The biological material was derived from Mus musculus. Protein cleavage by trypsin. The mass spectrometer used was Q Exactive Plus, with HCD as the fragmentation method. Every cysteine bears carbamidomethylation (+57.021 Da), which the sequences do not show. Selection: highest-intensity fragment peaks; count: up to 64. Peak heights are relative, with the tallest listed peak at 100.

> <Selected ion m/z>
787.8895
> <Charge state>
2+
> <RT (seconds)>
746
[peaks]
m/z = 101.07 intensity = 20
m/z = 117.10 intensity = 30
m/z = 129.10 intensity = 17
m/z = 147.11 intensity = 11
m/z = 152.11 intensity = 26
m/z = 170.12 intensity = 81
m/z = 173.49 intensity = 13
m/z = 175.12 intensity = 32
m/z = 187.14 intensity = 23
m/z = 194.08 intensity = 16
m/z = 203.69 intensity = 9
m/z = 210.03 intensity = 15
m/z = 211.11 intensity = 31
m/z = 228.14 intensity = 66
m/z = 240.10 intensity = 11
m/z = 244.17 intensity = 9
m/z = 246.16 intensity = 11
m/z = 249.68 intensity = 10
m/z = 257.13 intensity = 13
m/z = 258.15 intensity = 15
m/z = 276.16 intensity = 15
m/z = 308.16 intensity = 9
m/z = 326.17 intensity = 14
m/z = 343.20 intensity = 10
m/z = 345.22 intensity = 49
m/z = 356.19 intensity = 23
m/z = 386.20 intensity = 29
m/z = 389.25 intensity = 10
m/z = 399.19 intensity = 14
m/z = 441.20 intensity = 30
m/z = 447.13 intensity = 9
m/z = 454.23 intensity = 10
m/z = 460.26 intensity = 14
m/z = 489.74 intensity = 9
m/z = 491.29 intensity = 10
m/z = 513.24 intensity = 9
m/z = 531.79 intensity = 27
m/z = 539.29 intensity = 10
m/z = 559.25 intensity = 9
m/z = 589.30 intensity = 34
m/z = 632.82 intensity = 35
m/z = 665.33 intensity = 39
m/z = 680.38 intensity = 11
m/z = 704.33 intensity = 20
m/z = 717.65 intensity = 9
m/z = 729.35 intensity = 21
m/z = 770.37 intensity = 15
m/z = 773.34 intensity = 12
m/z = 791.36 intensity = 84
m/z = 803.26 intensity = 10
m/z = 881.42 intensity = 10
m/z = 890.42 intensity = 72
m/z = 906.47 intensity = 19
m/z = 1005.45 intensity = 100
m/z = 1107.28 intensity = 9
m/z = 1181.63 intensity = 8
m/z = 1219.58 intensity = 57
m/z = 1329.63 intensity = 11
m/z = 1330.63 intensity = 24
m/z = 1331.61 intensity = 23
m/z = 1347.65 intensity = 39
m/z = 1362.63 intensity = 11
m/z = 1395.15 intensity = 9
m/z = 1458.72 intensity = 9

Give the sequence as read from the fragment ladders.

The 2+ precursor at m/z 787.8895 corresponds to a neutral mass of 1573.764 Da.

y ladder (C-terminus first), start = water + proton (19.018):
y1 175.12: +156.10 = R
y2 246.16: +71.04 = A
y3 345.22: +99.06 = V
y4 460.26: +115.04 = D
y5 589.30: +129.04 = E
y6 704.33: +115.03 = D
y7 791.36: +87.03 = S
y8 890.42: +99.06 = V
y9 1005.45: +115.03 = D
y 1219.58: +214.13 = possibly L/I + T
y 1347.65: +128.07 = Q
From the last y ion up to MH+: 227.12 = possibly A + R, or L/I + N, or Q + V

b fragments, read from the N-terminus, starting with one proton (1.007):
b2 228.14: +227.13 = possibly A + R, or L/I + N, or Q + V
b3 356.19: +128.05 = Q
b 1329.63: +973.44 = an open gap
From: last b ion; to: whole peptide (MH+ - H2O); difference: 227.13 = possibly A + R, or L/I + N, or Q + V

Combined: [gap 227.13]Q[gap 214.13]DVSDEDVAR. These steps give only the mass of each gap.

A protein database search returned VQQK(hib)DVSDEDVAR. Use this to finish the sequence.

VQ weighs 227.127, for the gap of 227.13.
K(hib) weighs 214.132, for the gap of 214.13.
The peptide's calculated mass is 1573.758 Da.

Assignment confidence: 0.90
Identified fragments: {"101.07": "immonium Q", "175.12": "y1", "211.11": "b2-NH3", "228.14": "b2", "246.16": "y2", "257.13": "int QQ", "343.20": "int QK(hib)", "345.22": "y3", "356.19": "b3", "460.26": "y4", "589.30": "y5", "665.33": "y11-H2O++", "704.33": "y6", "729.35": "y12-H2O++", "773.34": "y7-H2O", "791.36": "y7", "890.42": "y8", "1005.45": "y9", "1219.58": "y10", "1329.63": "b11", "1330.63": "y11-NH3", "1347.65": "y11"}